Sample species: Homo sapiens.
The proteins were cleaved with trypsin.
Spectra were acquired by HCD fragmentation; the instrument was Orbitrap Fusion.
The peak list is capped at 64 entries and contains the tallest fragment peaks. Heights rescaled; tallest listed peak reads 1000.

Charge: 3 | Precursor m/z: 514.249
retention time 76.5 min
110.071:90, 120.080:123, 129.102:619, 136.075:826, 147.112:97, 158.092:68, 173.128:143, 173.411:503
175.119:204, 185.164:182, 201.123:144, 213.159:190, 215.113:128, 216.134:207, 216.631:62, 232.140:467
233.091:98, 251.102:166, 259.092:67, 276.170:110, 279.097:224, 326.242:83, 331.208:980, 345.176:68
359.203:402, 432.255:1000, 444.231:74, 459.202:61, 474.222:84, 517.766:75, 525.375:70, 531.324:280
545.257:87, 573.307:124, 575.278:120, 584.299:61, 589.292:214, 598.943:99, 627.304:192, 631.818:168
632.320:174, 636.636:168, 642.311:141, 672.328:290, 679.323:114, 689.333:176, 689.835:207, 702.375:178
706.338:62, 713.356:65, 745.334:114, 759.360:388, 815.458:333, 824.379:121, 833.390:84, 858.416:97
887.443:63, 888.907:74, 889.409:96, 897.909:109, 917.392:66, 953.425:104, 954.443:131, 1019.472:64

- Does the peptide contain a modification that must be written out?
  No modifications to list.

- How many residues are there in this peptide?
  The peptide has 13 residues.

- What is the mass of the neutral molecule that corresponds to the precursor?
  The m/z less the proton mass (1.00728), all multiplied by 3, is 1539.725 Da.

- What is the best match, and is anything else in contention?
  YDLDFKSPTDPSR (confidence 99%)

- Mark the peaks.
  136.075 [imm Y]; 359.203 [y3+]; 759.360 [y7+]; 672.328 [y6+]; 279.097 [b2+]; 689.835 [y12++ isotope]; 175.119 [y1+]; 689.333 [y12++]; 632.320 [y11++ isotope]; 631.818 [y11++]; 251.102 [a2+]; 120.080 [imm F]; 575.278 [y5+]; 517.766 [y9++]; 444.231 [y8++]; 158.092 [y1-NH3+]

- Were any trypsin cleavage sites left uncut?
  1 found, after K6.

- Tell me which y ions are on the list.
  y1, y3, y5, y6, y7, y8, y9, y11 and y12.

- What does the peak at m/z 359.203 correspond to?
  The ion at m/z 359.203 is y3+, corresponding to the last 3 residues (PSR), charge 1+.

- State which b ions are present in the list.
  b2.